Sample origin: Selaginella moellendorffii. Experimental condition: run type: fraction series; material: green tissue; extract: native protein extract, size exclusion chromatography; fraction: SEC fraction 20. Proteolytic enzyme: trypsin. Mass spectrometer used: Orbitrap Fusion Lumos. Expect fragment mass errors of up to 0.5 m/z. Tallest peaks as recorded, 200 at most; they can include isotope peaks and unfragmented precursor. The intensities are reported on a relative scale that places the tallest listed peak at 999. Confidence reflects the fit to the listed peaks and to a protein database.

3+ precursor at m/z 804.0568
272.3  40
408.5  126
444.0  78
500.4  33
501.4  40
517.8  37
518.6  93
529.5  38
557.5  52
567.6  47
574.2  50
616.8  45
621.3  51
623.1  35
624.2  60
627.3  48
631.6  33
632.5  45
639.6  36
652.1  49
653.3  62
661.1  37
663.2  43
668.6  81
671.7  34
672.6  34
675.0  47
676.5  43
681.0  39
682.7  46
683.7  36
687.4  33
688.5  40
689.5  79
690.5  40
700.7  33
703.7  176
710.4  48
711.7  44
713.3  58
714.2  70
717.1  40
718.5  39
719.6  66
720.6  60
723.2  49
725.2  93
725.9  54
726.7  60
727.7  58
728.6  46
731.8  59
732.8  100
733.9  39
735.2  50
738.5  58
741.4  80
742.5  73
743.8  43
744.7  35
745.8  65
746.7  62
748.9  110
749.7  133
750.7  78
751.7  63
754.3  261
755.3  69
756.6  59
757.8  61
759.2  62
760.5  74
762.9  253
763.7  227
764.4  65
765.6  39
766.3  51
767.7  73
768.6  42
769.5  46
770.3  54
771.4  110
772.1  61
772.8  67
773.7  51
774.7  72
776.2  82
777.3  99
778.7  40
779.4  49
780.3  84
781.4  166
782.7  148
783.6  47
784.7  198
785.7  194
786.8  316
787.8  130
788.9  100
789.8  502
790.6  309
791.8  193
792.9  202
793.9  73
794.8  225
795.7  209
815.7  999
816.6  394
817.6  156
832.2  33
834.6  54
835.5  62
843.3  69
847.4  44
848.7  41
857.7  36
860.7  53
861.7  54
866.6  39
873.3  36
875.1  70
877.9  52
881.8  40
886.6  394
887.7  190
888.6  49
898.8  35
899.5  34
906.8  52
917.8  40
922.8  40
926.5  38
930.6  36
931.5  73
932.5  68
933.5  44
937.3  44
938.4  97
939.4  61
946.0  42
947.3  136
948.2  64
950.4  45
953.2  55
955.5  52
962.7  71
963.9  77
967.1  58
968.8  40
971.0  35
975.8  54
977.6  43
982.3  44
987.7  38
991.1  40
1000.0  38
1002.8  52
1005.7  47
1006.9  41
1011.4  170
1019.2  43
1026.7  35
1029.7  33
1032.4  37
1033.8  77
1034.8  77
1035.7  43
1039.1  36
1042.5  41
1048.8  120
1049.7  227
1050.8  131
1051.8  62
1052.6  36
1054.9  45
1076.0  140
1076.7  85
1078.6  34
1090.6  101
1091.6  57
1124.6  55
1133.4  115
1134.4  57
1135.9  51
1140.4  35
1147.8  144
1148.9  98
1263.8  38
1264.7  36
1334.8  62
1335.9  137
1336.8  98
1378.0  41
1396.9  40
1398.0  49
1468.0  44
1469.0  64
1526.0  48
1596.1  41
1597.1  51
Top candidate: KYGLDATNVGDEGGFAPSIQENK
Confidence in the match: 99%
PTMs: none
Chemical formula: C104H160N28O38
Precursor mass error: +1.5 ppm
Share of listed intensity explained: 29%
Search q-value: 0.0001
Precursor neutral mass: 2409.149 Da
Residues the ladder does not order: K1-T7, N8-V9, G10-E12, S18-I19, N22-K23
Explained peaks:
- 408.5: y7(2+)
- 518.6: y4
- 718.5: y6
- 725.2: y14(2+)
- 749.7: b7
- 750.7: b7 M+1
- 754.3: b15-H2O(2+)
- 762.9: b15(2+)
- 789.8: b16-H2O(2+)
- 815.7: y7
- 816.6: y7 M+1
- 886.6: y8
- 887.7: y8 M+1
- 938.4: b19-H2O(2+)
- 947.3: b19(2+)
- 962.7: b9
- 1011.4: b20(2+)
- 1033.8: y9
- 1076.0: b21(2+)
- 1090.6: y10
- 1091.6: y10 M+1
- 1147.8: y11
- 1148.9: y11 M+1
- 1263.8: b12
- 1264.7: b12 M+1